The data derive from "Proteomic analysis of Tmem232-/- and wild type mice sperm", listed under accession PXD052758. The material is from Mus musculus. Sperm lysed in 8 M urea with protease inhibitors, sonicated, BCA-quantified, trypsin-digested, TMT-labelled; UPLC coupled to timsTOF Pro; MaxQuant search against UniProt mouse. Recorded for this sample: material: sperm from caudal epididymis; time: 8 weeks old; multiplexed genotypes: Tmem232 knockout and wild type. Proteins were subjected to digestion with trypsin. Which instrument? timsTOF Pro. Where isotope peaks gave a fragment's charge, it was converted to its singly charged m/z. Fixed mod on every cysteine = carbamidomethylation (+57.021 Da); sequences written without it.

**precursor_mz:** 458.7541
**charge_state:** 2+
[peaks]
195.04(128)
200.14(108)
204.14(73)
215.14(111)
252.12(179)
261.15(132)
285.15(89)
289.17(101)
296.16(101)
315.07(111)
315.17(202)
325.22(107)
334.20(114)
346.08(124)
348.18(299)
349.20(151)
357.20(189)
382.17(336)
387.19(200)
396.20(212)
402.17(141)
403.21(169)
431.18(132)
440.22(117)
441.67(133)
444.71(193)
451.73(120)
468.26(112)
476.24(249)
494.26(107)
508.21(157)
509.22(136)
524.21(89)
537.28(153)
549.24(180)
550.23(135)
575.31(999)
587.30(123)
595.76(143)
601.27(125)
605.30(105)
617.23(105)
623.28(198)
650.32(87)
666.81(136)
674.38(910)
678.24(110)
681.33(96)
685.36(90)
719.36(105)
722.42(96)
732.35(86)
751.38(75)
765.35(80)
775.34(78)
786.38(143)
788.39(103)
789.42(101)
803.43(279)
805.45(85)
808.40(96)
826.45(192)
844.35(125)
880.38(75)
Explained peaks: 204.14 y2 +GK; 261.15 y3 +G; 348.18 y4 +S; 476.24 y5 +Q; 575.31 y6 +V; 674.38 y7 +V; 803.43 y8 +E; 215.14 a2; 315.17 internal VQS
Best match: LEVVQSGGK
ID confidence: high
Next best: none close
Chemical formula: C39H69N11O14
Precursor mass error: -9.7 ppm
Explained intensity: 31%
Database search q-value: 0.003
Precursor neutral mass: 915.494 Da
Order taken from the database: G8-K9